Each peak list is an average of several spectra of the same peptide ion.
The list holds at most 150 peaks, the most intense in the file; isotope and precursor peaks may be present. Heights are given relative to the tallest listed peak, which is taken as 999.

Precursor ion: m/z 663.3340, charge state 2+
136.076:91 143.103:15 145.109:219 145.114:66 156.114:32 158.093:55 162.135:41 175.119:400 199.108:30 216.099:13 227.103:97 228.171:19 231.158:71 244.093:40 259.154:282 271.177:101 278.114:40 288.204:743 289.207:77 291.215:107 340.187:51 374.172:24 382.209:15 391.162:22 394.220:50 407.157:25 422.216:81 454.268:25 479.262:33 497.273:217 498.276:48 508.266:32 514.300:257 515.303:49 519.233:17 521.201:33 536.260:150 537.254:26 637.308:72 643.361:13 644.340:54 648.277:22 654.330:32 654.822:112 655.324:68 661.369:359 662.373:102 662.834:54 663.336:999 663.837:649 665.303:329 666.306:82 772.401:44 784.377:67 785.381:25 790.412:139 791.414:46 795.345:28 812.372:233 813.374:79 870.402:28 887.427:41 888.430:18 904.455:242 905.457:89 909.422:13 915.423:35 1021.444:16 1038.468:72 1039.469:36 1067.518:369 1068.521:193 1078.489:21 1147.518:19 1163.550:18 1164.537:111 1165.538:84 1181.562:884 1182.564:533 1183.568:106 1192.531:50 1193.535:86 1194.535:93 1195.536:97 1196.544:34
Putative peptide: [+144.1021]-NYNEFPELR [0.99]
Modified residues: an iTRAQ 4-plex tag on the N-terminus | Matched intensity: 75% | Stretches of unproven order: none
Explained peaks: y(1) (175.119); y(2) (288.204); y(4) (514.300); y(5) (661.369); y(6) (790.412); y(7) (904.455); y(8) (1067.518); b(1) (259.154); b(2) (422.216); b(3) (536.260); b(4) (665.303); b(5) (812.372); b(6) (909.422); b(7) (1038.468); y(1)-NH3 (158.093); y(2)-NH3 (271.177); y(4)-NH3 (497.273); y(5)-H2O (643.361); y(5)-NH3 (644.340); y(6)-H2O (772.401); y(7)-NH3 (887.427); b(3)-NH3 (519.233); b(4)-NH3 (648.277); b(5)-NH3 (795.345); b(7)-NH3 (1021.444); a(1) (231.158); a(2) (394.220); a(3) (508.266); a(4) (637.308); a(5) (784.377); parent-H2O^2 (654.330); parent-NH3^2 (654.822); parent^2 (663.336); int(PE-CO) (199.108); int(NE-CO) (216.099); int(PE) (227.103); int(NE) (244.093); int(YN) (278.114); int(PEL) (340.187); int(EFP) (374.172); int(NEF) (391.162); int(YNE) (407.157); immonium Y (136.076); tag ion (145.109); y(2) 13C (289.207); y(4)-NH3 13C (498.276); y(4) 13C (515.303); b(3) 13C (537.254); parent-NH3^2 13C (655.324); y(5) 13C (662.373); parent^2 13C (663.837); b(4) 13C (666.306); a(5) 13C (785.381); y(6) 13C (791.414); b(5) 13C (813.374); y(7)-NH3 13C (888.430); y(7) 13C (905.457); b(7) 13C (1039.469); y(8) 13C (1068.521)

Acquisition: The material is from Plasmodium falciparum. MS2 fragmentation method: HCD.